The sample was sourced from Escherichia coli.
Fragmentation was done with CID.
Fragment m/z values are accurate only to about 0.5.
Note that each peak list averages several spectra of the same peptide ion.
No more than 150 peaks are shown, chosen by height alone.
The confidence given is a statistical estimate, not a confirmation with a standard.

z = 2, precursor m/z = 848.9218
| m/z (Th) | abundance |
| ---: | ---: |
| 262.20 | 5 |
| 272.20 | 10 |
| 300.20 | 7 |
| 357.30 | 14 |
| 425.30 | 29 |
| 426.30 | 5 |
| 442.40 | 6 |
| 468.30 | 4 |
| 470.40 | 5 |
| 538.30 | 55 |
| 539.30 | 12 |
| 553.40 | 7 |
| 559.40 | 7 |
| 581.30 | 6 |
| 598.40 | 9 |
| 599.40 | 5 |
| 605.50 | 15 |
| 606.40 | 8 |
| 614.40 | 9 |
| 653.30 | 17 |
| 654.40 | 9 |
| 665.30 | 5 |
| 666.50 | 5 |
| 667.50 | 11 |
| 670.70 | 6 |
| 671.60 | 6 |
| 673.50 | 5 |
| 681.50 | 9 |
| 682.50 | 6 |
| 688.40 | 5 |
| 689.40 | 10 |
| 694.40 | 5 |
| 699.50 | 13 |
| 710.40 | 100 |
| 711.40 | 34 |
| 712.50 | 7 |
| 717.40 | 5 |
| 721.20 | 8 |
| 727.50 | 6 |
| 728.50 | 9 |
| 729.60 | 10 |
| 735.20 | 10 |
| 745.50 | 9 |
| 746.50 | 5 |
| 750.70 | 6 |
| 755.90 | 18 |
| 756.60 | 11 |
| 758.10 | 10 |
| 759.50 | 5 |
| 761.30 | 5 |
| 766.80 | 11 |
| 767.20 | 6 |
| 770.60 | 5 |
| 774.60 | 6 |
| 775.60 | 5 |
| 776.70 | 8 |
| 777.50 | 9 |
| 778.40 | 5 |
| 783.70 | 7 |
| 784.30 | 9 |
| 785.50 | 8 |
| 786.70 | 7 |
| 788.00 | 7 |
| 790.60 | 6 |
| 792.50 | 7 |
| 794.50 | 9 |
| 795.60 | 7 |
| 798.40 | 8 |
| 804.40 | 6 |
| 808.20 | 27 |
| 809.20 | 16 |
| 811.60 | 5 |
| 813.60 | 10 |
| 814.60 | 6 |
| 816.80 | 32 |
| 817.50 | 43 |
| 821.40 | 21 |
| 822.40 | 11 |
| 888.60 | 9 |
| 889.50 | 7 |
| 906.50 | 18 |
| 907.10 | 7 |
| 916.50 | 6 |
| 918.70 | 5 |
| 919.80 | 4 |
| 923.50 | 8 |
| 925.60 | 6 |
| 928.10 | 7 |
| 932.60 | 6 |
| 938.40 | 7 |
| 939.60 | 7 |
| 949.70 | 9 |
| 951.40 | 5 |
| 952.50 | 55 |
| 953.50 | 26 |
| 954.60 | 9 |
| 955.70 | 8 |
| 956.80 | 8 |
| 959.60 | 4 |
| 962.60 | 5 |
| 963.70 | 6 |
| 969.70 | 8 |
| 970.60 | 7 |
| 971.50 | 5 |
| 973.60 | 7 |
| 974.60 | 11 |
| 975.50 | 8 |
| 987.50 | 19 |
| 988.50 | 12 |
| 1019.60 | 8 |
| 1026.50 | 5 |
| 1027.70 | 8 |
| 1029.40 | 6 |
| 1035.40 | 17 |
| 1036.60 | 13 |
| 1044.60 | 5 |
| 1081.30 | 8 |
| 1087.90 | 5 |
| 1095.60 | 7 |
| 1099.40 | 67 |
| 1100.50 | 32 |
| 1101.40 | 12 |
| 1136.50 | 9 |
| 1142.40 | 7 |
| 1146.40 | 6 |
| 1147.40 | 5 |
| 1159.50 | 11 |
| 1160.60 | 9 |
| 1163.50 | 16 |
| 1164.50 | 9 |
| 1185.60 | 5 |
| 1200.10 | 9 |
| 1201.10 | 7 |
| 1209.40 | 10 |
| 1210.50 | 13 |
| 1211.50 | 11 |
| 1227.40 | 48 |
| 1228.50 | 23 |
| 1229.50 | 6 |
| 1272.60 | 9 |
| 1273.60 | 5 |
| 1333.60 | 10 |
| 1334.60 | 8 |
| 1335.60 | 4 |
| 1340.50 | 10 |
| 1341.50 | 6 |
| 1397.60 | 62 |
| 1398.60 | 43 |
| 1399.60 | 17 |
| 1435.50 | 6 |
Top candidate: WLGLQM[Oxidation]LEGDIYSR, 99%
Modified residues: oxidation on M6
Formula: C76H117N19O23S
Calculated mass: 1695.8290 Da
Organism: Escherichia coli
Order not shown by the fragments: L7-E8, S13-R14
Peak labels:
| m/z | ion |
|---|---|
| 710.40 | y6 |
| 1099.40 | y9 |
| 1397.60 | y12 |
| 538.30 | y4 |
| 952.50 | y8 |
| 1227.40 | y10 |
| 1398.60 | y12 iso1 |
| 711.40 | y6 iso1 |
| 1100.50 | y9 iso1 |
| 425.30 | y3 |
| 953.50 | y8 iso1 |
| 1228.50 | y10 iso1 |
| 821.40 | y7-H2O |
| 987.50 | b8 |
| 755.90 | y13²⁺ |
| 653.30 | y5 |
| 357.30 | b3 |
| 1210.50 | y10-NH3 |
| 699.50 | y12²⁺ |
| 988.50 | b8 iso1 |
| 539.30 | y4 iso1 |
| 1211.50 | y10-NH3 iso1 |
| 1159.50 | b10 |
| 822.40 | y7-H2O iso1 |
| 272.20 | a2 |
| 1340.50 | y11 |
| 745.50 | b6 |
| 598.40 | b5 |
| 1272.60 | b11 |
| 614.40 | y10²⁺ |
| 1160.60 | b10 iso1 |
| 654.40 | y5 iso1 |
| 300.20 | b2 |
| 581.30 | b5-NH3 |
| 1341.50 | y11 iso1 |
| 727.50 | b6-H2O |
| 426.30 | y3 iso1 |
| 1273.60 | b11 iso1 |
| 470.40 | b4 |
| 262.20 | y2 |
| 717.40 | a6 |
| 746.50 | b6 iso1 |
| 1026.50 | b9-H2O |
| 1044.60 | b9 |
| 599.40 | b5 iso1 |